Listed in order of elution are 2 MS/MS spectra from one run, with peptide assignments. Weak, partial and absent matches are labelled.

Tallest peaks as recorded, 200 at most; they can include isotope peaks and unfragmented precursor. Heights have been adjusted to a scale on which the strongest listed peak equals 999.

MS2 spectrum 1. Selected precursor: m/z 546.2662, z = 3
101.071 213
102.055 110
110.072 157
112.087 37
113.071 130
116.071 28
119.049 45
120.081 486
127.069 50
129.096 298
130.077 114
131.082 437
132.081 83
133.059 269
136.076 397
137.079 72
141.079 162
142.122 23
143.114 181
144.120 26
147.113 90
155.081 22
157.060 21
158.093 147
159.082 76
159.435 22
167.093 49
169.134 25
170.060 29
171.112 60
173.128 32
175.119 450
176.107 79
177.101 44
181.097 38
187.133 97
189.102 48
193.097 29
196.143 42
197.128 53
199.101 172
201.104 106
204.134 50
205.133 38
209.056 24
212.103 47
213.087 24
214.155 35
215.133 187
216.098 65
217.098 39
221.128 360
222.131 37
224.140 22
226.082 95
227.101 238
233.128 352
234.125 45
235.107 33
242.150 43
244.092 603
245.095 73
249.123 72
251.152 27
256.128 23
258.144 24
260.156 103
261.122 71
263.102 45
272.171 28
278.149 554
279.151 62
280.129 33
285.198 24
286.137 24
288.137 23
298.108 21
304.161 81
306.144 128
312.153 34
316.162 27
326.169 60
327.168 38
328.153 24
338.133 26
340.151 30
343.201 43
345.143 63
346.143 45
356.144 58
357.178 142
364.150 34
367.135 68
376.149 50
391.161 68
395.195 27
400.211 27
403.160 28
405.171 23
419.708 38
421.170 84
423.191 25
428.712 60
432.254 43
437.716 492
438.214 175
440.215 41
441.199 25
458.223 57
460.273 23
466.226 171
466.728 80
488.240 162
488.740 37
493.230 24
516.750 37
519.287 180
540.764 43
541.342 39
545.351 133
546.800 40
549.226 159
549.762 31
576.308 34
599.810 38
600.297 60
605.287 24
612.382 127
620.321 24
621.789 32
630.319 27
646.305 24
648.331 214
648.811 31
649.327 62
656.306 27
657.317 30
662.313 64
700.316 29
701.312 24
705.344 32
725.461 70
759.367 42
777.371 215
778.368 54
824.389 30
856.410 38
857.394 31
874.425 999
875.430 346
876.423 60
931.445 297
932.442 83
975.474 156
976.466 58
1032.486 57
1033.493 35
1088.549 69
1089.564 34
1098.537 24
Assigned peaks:
874.425 y7
244.092 int DQ
278.149 a2
437.716 y7^2
120.081 immonium F
175.119 y1
131.082 a1
875.430 y7 iso1
227.101 int PE
777.371 y6
648.331 y5
101.071 immonium Q
519.287 y4
438.214 y7^2 iso1
488.240 y8^2
549.226 b4
975.474 y8
158.093 y1-NH3
357.178 int DQL
306.144 b2
102.055 immonium E
421.170 b3
304.161 y2
245.095 int DQ iso1
1088.549 y9
391.161 int FDQ
216.098 int DQ-CO
662.313 b5
279.151 a2 iso1
600.297 y10-NH3^2
428.712 y7-H2O^2
356.144 int PEE
458.223 int DQLT
778.368 y6 iso1
263.102 int FD
432.254 y3
242.150 int QL
759.367 y6-H2O
599.810 y10-H2O^2
856.410 y7-H2O
112.087 immonium R-NH3
488.740 y8^2 iso1
214.155 int QL-CO
235.107 int FD-CO
857.394 y7-NH3
657.317 y11-H2O^2
700.316 int PEESKE
403.160 b3-H2O
630.319 y5-H2O
338.133 int PEE-H2O
258.144 int KE
288.137 b2-H2O
Potential peptides:
1) [Carbamidomethyl]-TFDQLTPEESKER, probability 0.70
2) TFD[Carbamidomethyl]QLTPEESKER, probability 0.05

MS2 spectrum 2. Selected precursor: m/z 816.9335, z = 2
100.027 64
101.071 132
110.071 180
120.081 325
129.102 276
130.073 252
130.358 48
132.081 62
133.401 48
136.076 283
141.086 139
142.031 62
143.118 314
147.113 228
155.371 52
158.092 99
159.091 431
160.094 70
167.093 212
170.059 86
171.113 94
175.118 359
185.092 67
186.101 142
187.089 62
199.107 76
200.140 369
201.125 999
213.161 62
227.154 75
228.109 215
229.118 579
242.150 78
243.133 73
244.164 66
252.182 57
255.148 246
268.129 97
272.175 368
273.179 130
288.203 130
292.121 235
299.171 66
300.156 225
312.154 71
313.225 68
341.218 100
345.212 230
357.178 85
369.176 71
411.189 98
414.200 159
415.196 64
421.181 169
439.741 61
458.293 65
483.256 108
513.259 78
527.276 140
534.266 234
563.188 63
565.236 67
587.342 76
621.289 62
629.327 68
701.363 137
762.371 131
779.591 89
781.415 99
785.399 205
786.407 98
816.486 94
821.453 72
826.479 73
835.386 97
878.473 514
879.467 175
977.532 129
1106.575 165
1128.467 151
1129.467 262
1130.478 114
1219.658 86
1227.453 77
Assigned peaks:
201.125 a2
229.118 b2
878.473 y7
129.102 y1-H2O
534.266 int PH[Carbamidomethyl]EL
345.212 y3
147.113 y1
300.156 b3
110.071 immonium H
421.181 int PH[Carbamidomethyl]E
1106.575 y9
414.200 b4
527.276 b5
977.532 y8
781.415 y6
1219.658 y10
357.178 int NLE
587.342 y5
299.171 int LAN
458.293 y4
439.741 y7^2
Potential peptides:
1) DLANLEVPH[Carbamidomethyl]ELPTK, probability 0.70

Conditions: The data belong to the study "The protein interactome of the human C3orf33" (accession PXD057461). Organism(s): Homo sapiens. The study maps the protein interaction partners of the poorly characterised human protein C3orf33. U2OS cells stably expressing C3orf33 with an N-terminal or C-terminal 3xFlag tag were used for anti-Flag affinity purification followed by mass spectrometry. Sample conditions: strain: U2OS; material: cells; genotype: stable expression of 3xFlag-tagged C3orf33; treatment: anti-Flag affinity purification; medium: DMEM high glucose with 10% FBS; extract: anti-Flag bead eluate (3xFlag peptide competition). Digestion was done with trypsin. The instrument in this experiment was Q Exactive.